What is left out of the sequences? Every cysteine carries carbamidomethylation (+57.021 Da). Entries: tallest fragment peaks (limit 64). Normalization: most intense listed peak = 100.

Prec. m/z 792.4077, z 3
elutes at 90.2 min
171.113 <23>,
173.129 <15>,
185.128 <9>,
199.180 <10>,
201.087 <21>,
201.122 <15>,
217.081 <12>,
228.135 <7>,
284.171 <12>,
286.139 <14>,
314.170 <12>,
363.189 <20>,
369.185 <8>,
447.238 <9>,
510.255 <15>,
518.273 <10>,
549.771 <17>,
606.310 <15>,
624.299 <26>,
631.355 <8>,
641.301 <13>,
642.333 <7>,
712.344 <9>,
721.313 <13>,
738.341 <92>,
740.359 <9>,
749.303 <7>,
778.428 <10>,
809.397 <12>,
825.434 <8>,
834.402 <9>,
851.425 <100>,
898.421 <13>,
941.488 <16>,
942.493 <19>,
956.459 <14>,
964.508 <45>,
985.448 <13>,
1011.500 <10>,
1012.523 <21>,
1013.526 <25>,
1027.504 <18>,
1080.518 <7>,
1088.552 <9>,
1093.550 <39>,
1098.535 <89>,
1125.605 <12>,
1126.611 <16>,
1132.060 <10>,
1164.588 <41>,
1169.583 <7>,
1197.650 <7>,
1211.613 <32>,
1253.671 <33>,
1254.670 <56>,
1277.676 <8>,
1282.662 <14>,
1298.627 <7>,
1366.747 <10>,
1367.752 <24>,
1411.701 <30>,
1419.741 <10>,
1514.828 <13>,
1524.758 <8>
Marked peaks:
| m/z | ion |
|---|---|
| 363.189 | y3+ +SEK |
| 510.255 | y4+ +F |
| 624.299 | y5+ +N |
| 738.341 | y6+ +N |
| 851.425 | y7+ +I |
| 964.508 | y8+ +L |
| 1093.550 | y9+ +E |
| 1164.588 | y10+ +A |
| 1277.676 | y11+ +I |
| 1419.741 | y13+ +AA |
| 201.122 | b2+ +LS |
| 809.397 | b7+ |
| 956.459 | b8+ +F |
| 1027.504 | b9+ +A |
| 1098.535 | b10+ +A |
| 549.771 | b10++ |
| 1211.613 | b11+ +I |
| 606.310 | b11++ |
| 1282.662 | b12+ +A |
| 1411.701 | b13+ +E |
| 1524.758 | b14+ +L |
| 721.313 | y6-NH3+ |
| 834.402 | y7-NH3+ |
| 369.185 | b3-H2O+ |
| 1080.518 | b10-H2O+ |
| 173.129 | a2+ |
| 185.128 | int. AI |
| 201.087 | int. AE |
| 217.081 | int. SE |
| 228.135 | int. IN |
| 286.139 | int. ADV |
| 314.170 | int. IAE |
First choice: LSWADVHFAAIAELINNFSEK (99%)
Theoretical neutral mass: 2374.1957 Da
Precursor mass error: +2.3 ppm
Protein match: glutathione transferase (100116992, K7J2N2)
Taxon: Nasonia vitripennis
Precursor neutral mass: 2374.201 Da
Order taken from the database: L1-S2, W3-H7, S19-K21

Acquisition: The sample under study is from Nasonia vitripennis. Digestion protease: trypsin. What were the spectra measured on? Q Exactive HF.